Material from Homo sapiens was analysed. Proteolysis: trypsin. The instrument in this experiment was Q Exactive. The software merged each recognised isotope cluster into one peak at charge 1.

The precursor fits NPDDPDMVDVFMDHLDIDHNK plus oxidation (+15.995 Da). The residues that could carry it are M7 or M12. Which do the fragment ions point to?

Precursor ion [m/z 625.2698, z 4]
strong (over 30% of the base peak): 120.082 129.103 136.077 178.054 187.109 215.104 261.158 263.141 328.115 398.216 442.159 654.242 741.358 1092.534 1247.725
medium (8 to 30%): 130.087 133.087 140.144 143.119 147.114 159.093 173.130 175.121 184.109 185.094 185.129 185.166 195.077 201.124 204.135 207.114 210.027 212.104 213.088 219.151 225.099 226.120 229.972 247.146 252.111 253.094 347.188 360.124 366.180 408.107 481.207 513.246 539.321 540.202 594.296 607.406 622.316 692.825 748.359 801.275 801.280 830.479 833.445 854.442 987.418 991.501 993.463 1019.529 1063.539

NPDDPDM(ox)VDVFMDHLDIDHNK, modified at M7. The site that agrees with y11^2 at 692.825 and b7 at 801.275 is M7 and not M12.

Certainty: 0.95
Matched peaks:
  120.082 Imm-F
  129.103 y1-H2O
  130.087 y1-NH3
  147.114 y1
  184.109 a2
  195.077 b2-NH3
  212.104 b2
  261.158 y2
  328.115 internal PDD
  360.124 internal PDM(ox)
  366.180 internal DHL
  398.216 y3
  442.159 b4
  481.207 internal DHLD
  513.246 y4
  654.242 b6
  692.825 y11^2
  741.358 y6
  801.275 b7
  854.442 y7
  991.501 y8